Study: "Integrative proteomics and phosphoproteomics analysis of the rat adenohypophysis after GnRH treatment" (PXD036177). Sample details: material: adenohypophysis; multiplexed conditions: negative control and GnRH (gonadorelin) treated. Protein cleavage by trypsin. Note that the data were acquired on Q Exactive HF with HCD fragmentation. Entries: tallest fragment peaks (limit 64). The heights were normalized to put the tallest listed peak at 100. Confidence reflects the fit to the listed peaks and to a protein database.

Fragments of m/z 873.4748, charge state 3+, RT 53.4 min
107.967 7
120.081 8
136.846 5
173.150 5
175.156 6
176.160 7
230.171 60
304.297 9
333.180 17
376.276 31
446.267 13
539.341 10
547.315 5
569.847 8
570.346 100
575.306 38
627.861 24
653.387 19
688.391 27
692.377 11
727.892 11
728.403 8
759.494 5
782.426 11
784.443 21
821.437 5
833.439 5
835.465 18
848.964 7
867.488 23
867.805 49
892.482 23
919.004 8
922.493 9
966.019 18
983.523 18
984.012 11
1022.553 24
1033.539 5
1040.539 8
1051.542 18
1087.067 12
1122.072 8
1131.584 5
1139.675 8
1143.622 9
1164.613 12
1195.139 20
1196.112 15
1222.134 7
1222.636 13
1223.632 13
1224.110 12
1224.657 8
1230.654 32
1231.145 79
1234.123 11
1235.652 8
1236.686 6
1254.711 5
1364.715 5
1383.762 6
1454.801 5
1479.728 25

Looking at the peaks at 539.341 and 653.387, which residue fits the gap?
The gap amounts to 114.046; the matching residue is asparagine (N) at residue mass 114.043.

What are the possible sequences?
(tmt)-CLELFSELAEDK(tmt)ENYK(tmt)
Chance of being right: 0.99

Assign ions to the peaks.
[(376.276, "y1+"), (539.341, "y2+"), (653.387, "y3+"), (782.426, "y4+"), (1139.675, "y5+"), (570.346, "y5++"), (1254.711, "y6+"), (627.861, "y6++"), (1383.762, "y7+"), (692.377, "y7++"), (1454.801, "y8+"), (727.892, "y8++"), (784.443, "y9++"), (848.964, "y10++"), (892.482, "y11++"), (966.019, "y12++"), (1022.553, "y13++"), (1087.067, "y14++"), (1143.622, "y15++"), (333.180, "b1+"), (446.267, "b2+"), (575.306, "b3+"), (688.391, "b4+"), (835.465, "b5+"), (922.493, "b6+"), (1051.542, "b7+"), (1164.613, "b8+"), (1235.652, "b9+"), (1364.715, "b10+"), (1479.728, "b11+"), (919.004, "b12++"), (983.523, "b13++"), (1040.539, "b14++"), (1122.072, "b15++"), (1236.686, "y6-H2O+"), (1033.539, "b7-H2O+"), (547.315, "a3+"), (867.805, "p-NH3+++"), (120.081, "imm F"), (230.171, "tag ion")]

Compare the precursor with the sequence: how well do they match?
Taking 873.4712 as the calculated m/z, the error equals +4.1 ppm.

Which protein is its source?
Heat shock protein HSP 90-beta (Hsp90ab1, P34058), residues 412 to 427.

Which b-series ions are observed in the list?
b1, b2, b3, b4, b5, b6, b7, b8, b9, b10, b11, b12, b13, b14 and b15.